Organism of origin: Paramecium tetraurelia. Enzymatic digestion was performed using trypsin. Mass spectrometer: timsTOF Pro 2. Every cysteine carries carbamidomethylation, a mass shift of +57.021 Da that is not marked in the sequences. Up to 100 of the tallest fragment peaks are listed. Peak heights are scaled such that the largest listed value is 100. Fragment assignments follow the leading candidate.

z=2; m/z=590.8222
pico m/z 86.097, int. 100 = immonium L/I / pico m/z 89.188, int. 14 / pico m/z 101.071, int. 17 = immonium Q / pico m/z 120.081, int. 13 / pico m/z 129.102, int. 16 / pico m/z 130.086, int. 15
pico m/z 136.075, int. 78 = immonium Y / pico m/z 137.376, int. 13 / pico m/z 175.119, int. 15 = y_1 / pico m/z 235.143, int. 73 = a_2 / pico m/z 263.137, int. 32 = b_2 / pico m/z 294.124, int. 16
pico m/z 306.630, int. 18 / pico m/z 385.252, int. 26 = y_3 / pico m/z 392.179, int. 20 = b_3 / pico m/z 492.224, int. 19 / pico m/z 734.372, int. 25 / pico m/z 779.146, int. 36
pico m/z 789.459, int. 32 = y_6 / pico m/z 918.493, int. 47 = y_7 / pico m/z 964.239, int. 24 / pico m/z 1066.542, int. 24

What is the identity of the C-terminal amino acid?
Residue: arginine (R).

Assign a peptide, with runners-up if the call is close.
1. VYEQYLPIR | 0.98

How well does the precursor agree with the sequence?
The calculated value is m/z 590.8217, and the resulting error is +0.9 ppm.

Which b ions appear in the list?
b2 and b3.